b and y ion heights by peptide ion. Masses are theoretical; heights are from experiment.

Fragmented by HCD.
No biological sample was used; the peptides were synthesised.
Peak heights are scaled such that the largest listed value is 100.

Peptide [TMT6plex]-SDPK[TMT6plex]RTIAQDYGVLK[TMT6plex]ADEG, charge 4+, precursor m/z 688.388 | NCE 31
205.082|4% <y2+>
320.109|2% <y3+>
348.219|2% <b5+++>
391.146|4% <y4+>
431.248|6% <y6++>
432.229|89% <b2+>
485.961|4% <b9+++>
509.293|2% <y8++>
524.303|79% <b10+++>
572.348|2% <b6++>
578.658|31% <b11+++>
597.665|41% <b12+++>
630.688|67% <b13+++>
664.409|5% <b8++>
668.382|30% <b14+++>
748.404|29% <y5+>
773.774|100% <y17+++>
785.951|15% <b10++>
787.468|35% <b15+++>
811.147|14% <b16+++>
849.490|9% <b17+++>
861.488|35% <y6+>
867.483|8% <b11++>
895.994|27% <b12++>
945.528|13% <b13++>
960.556|4% <y7+>
1017.578|10% <y8+>
1180.641|9% <y9+>

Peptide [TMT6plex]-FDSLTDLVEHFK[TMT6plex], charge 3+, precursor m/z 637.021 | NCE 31
330.705|85% <y3++>
376.276|53% <y1+>
377.239|2% <b1+>
395.226|34% <y4++>
444.761|16% <y5++>
492.266|10% <b2+>
501.303|36% <y6++>
523.344|100% <y2+>
558.816|3% <y7++>
579.298|9% <b3+>
660.403|66% <y3+>
692.382|13% <b4+>
693.859|31% <b10++>
709.398|8% <y10++>
766.912|2% <y11++>
767.393|13% <b11++>
789.446|46% <y4+>
793.429|5% <b5+>
888.514|13% <y5+>
908.456|77% <b6+>
1021.540|35% <b7+>
1120.609|16% <b8+>
1249.651|27% <b9+>

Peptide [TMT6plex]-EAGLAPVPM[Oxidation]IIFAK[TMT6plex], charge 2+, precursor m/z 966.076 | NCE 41
359.213|36% <b1+>
376.276|34% <y1+>
430.250|24% <b2+>
447.313|30% <y2+>
487.271|82% <b3+>
594.381|43% <y3+>
600.355|96% <b4+>
671.393|100% <b5+>
707.465|21% <y4+>
768.445|15% <b6+>
820.549|9% <y5+>
867.514|34% <b7+>
1064.638|2% <y7+>
1111.602|1% <b9+>

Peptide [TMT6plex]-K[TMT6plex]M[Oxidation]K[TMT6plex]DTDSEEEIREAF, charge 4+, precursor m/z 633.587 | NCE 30
166.086|33% <y1+>
237.123|7% <y2+>
294.218|13% <b1++>
402.921|73% <b4+++>
474.946|100% <b6+++>
503.957|7% <b7+++>
522.267|10% <y4+>
546.971|17% <b8+++>
589.985|27% <b9+++>
632.999|67% <b10+++>
635.351|70% <y5+>
670.694|10% <b11+++>
711.915|7% <b6++>
722.727|3% <b12+++>
764.394|20% <y6+>
765.742|13% <b13+++>
893.436|20% <y7+>
899.439|7% <y13++>
948.995|3% <b10++>
1022.479|7% <y8+>
1109.511|53% <y9+>
1224.538|3% <y10+>

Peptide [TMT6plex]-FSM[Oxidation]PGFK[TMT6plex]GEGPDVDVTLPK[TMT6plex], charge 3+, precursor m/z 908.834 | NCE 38
376.276|11% <y1+>
377.239|14% <b1+>
464.271|15% <b2+>
473.328|100% <y2+>
586.413|10% <y3+>
611.306|5% <b3+>
635.357|2% <b7++>
687.460|11% <y4+>
728.398|3% <y12++>
756.900|1% <b10++>
786.529|10% <y5+>
862.940|4% <b12++>
901.556|4% <y6+>
907.027|2% <y13++>
912.474|1% <b13++>
969.987|3% <b14++>
1000.624|5% <y7+>
1057.599|4% <y16++>
1212.704|1% <y9+>
1269.707|2% <b7+>

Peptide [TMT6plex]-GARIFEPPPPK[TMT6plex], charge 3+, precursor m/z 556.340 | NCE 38
120.081|13% <imm F>
237.168|3% <y2++>
257.669|17% <b3++>
285.694|20% <y3++>
287.192|1% <b1+>
314.211|3% <b4++>
334.221|23% <y4++>
358.229|2% <b2+>
376.276|36% <y1+>
382.747|19% <y5++>
387.745|11% <b5++>
452.266|100% <b6++>
473.328|58% <y2+>
500.793|79% <b7++>
514.330|3% <b3+>
549.319|52% <b8++>
570.381|72% <y3+>
597.845|12% <b9++>
646.372|2% <b10++>
667.434|35% <y4+>
764.487|24% <y5+>
774.482|3% <b5+>
903.525|14% <b6+>
1000.578|3% <b7+>
1097.630|1% <b8+>

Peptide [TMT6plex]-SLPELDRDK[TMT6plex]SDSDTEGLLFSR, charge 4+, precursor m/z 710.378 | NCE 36
175.119|15% <y1+>
317.202|7% <b1+>
409.219|11% <y3+>
430.286|20% <b2+>
520.801|3% <b7++>
522.303|13% <y4+>
572.317|100% <b11+++>
578.314|13% <b8++>
601.328|5% <b12+++>
635.388|5% <y5+>
639.670|82% <b13+++>
652.339|28% <y15+++>
656.382|30% <b4+>
673.353|6% <b14+++>
692.409|31% <y6+>
716.367|23% <b15+++>
728.376|29% <y17+++>
735.374|26% <b16+++>
773.069|28% <b17+++>
803.741|8% <y19+++>
810.764|15% <b18+++>
821.452|9% <y7+>
841.436|4% <y20+++>
842.441|14% <y13++>
857.972|2% <b11++>
859.786|2% <b19+++>
884.493|15% <b6+>
888.797|18% <b20+++>
899.955|12% <y14++>
922.499|36% <y8+>
959.002|3% <b13++>
1037.526|3% <y9+>
1102.558|2% <b16++>
1124.558|31% <y10+>
1159.100|5% <b17++>
1326.617|2% <y12+>

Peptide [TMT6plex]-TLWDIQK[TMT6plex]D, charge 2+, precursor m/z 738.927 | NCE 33
331.218|59% <b1+>
444.302|52% <b2+>
491.303|24% <y2+>
619.361|29% <y3+>
630.381|21% <b3+>
672.408|54% <b7++>
732.445|90% <y4+>
745.408|100% <b4+>
847.472|31% <y5+>
858.492|19% <b5+>
986.551|14% <b6+>
1033.552|29% <y6+>
1146.636|23% <y7+>

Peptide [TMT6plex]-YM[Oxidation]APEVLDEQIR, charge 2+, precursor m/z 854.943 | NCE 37
175.119|38% <y1+>
288.203|5% <y2+>
387.211|2% <y6++>
393.234|51% <b1+>
416.262|24% <y3+>
436.745|4% <y7++>
540.269|18% <b2+>
545.304|100% <y4+>
549.793|1% <y9++>
611.306|13% <b3+>
660.331|7% <y5+>
708.359|2% <b4+>
773.415|33% <y6+>
837.401|14% <b5+>
872.484|34% <y7+>
936.470|10% <b6+>
1001.526|3% <y8+>
1049.554|4% <b7+>
1098.579|48% <y9+>
1164.581|7% <b8+>
1169.616|22% <y10+>
1293.623|2% <b9+>
1316.651|3% <y11+>
1421.682|1% <b10+>
1534.766|1% <b11+>